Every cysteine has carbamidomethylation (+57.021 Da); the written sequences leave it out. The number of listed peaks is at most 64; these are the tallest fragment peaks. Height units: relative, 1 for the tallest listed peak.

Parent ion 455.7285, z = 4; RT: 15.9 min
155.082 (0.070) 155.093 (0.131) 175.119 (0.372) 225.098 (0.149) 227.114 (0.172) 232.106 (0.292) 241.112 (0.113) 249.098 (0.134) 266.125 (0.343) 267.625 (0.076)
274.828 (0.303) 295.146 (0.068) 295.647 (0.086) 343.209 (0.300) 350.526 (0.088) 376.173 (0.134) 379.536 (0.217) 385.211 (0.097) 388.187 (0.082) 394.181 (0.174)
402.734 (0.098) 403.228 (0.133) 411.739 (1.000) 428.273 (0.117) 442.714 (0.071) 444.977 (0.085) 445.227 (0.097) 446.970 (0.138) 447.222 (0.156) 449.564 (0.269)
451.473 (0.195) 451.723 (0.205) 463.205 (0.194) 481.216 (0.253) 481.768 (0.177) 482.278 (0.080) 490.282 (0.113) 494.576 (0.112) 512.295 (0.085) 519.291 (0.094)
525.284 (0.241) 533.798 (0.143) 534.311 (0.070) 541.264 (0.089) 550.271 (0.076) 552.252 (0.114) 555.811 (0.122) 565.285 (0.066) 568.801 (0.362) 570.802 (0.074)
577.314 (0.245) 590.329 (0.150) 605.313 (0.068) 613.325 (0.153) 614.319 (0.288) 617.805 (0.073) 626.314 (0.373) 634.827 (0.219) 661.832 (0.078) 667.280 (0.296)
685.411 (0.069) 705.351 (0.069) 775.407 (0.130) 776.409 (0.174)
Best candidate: HQQSADSSR[Deamidated]HSGIPRR
Estimated probability: 90%
Alternatives: nothing close
Modified residues: citrullination on R9; Elemental formula: C72H118N30O26; Calculated monoisotopic mass: 1818.8834 Da; Explained intensity: 66%; Backbone bonds with an ion: 11 of 15; Protein: Filaggrin (FLG, P20930); Protein's organism: Homo sapiens; Observed mass: 1818.885 Da
Annotation:
y1	175.119
internal-HS	225.098
b4-H2O²⁺	232.106
b4²⁺	241.112
b2-NH3	249.098
b2	266.125
b5-H2O²⁺	267.625
y7³⁺	274.828
y6²⁺	343.209
b3-H2O	376.173
y10³⁺	385.211
b3	394.181
y7-H2O²⁺	402.734
y7-NH3²⁺	403.228
y7²⁺	411.739
y3	428.273
prec-NH3⁴⁺	451.473
prec-NH3⁴⁺ M+1	451.723
b4-H2O	463.205
b4	481.216
y8-NH3²⁺	481.768
y8²⁺	490.282
y9-NH3²⁺	525.284
y9²⁺	533.798
b5	552.252
y10-NH3²⁺	568.801
y10²⁺	577.314
y11-NH3²⁺	626.314
y11²⁺	634.827
y12-NH3²⁺	661.832
b6	667.280
y6	685.411
y13-NH3²⁺	705.351

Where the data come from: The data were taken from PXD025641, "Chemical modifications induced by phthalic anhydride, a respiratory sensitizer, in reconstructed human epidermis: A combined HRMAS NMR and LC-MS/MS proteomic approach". The sample was taken from Homo sapiens. Recorded for this sample: material: reconstructed human epidermis. The sample was digested using trypsin. The data come from Q Exactive HF.